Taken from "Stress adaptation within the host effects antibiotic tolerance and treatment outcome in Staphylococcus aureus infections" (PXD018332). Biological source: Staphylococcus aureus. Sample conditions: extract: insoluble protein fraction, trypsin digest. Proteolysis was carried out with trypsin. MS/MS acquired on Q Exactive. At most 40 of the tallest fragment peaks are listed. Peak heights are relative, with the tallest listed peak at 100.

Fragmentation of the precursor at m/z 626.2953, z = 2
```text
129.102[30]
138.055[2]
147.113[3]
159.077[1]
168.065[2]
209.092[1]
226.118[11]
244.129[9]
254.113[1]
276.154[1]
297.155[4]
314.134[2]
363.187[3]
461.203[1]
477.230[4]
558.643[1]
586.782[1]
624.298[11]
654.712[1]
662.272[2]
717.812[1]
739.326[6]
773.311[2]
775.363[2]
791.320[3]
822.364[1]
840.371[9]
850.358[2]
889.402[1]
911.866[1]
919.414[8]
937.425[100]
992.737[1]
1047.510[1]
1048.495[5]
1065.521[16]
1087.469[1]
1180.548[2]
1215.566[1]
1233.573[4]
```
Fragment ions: y1 +K = 147.113, y2 +E = 276.154, y3 +S = 363.187, y4 +N = 477.230, y5 +F = 624.298, y6 +D = 739.326, y7 +T = 840.371, y8 +P = 937.425, y9 +K = 1065.521, y10 +D = 1180.548, b7 = 775.363, b8 +N = 889.402, y1-H2O = 129.102, y7-H2O = 822.364, y8-H2O = 919.414, y9-H2O = 1047.510, y9-NH3 = 1048.495, b3-H2O = 297.155, b10-H2O = 1087.469, a2 = 159.077, int. DK = 244.129, int. PTD = 314.134, int. PTDF = 461.203
Best candidate: ADKPTDFNSEK 99%
PTMs: none; Elemental formula: C53H82N14O21; Calculated monoisotopic mass: 1250.5779 Da; Intensity explained: 85%; Bonds covered: 10 of 10; Precursor neutral mass: 1250.576 Da